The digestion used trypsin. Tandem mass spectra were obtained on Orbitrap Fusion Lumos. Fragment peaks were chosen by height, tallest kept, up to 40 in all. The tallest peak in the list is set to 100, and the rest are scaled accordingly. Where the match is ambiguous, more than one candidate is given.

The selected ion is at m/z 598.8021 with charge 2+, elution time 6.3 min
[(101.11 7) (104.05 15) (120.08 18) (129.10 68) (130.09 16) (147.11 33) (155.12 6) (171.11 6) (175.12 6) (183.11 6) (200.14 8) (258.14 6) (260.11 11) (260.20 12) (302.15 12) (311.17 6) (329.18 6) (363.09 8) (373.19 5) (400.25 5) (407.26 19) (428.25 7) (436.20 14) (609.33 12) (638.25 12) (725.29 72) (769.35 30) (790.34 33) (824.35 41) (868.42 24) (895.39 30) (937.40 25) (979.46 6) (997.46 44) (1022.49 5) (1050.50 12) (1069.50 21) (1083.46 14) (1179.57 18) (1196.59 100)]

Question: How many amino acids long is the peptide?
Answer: It has 10 residues.

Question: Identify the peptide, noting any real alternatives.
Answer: KAEVC(cam)SDFLK (95%)

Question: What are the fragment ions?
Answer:
101.11	a1
120.08	Imm-F
129.10	y1-H2O
130.09	y1-NH3
147.11	y1
183.11	b2-NH3
200.14	b2
260.11	int VC(cam)
260.20	y2
311.17	b3-H2O
329.18	b3
363.09	int C(cam)SD
400.25	a4
407.26	y3
428.25	b4
609.33	y5
769.35	y6
790.34	b7
868.42	y7
937.40	b8
979.46	y8-H2O
997.46	y8
1022.49	a9
1050.50	b9
1196.59	precursor

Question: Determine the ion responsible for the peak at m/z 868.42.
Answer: At m/z 868.42 the ion is y7, which denotes the last 7 residues (VCSDFLK), charge 1+.

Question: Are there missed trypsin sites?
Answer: n = 1; after K1.